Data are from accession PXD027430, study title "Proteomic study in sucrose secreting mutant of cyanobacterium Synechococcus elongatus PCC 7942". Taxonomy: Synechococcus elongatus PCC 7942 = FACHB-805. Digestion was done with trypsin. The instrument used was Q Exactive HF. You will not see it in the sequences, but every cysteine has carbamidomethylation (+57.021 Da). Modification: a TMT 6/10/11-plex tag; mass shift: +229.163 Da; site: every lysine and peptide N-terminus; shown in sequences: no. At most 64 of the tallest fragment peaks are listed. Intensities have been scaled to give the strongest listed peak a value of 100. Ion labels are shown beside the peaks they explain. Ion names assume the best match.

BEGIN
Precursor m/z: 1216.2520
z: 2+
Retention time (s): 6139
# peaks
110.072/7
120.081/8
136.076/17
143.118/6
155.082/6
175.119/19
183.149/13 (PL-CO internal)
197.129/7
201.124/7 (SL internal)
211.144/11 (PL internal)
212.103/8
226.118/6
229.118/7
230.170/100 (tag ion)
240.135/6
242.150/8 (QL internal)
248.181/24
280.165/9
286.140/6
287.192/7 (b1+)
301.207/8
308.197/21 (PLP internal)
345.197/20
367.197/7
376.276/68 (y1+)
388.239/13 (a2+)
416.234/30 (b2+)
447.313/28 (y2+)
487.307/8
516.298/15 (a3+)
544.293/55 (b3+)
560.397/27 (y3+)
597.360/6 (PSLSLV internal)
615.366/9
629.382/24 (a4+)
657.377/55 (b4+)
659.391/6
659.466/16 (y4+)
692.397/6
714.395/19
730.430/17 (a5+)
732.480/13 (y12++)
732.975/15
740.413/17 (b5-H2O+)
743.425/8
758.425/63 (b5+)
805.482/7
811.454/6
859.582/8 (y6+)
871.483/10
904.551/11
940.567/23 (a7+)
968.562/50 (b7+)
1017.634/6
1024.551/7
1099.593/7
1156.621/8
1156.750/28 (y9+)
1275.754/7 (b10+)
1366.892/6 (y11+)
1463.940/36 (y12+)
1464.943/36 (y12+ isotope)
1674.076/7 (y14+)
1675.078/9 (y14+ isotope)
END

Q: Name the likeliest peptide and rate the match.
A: GEQLTPLPPLPSLSLVLAK, 99%

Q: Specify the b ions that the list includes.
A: b1, b2, b3, b4, b5, b7 and b10.

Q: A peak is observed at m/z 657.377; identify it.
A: m/z 657.377 is assigned as b4+, that is, the first 4 residues (GEQL), charge 1+.

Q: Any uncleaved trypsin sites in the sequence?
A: No.